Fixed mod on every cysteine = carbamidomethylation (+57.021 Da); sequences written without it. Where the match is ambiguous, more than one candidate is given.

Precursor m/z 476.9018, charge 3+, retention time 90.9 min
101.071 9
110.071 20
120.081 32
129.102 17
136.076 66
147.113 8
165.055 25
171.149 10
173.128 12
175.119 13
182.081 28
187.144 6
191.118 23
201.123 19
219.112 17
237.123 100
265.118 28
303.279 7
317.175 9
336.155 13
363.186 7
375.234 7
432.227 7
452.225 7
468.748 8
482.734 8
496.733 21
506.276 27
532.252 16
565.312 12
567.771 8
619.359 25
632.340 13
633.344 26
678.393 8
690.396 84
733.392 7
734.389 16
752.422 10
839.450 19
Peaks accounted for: y(1)+ 182.08, b(9)++ 496.73, b(10)++ 532.25, b(11)++ 567.77, a(2)+ 201.12, H immonium 110.07, F immonium 120.08, Y immonium 136.08
Hits:
- IDHTGFSPHAAIY - 0.85
Formula: C66H93N17O19
Theoretical neutral mass: 1427.6834 Da
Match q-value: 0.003
Protein: Gamma-adducin (ADD3, Q9UEY8)
Position in protein: 208-220
Neutral mass: 1427.684 Da
Cleavage: one end was not made by the enzyme
Order taken from the database: I1-H9

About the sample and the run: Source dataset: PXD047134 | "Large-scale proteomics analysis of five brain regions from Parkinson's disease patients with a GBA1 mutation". Taxon: Homo sapiens. Conditions of this sample: material: brain tissue; clinical group: control. Protein digestion was performed with trypsin. Note that the data were acquired on Q Exactive HF with HCD fragmentation.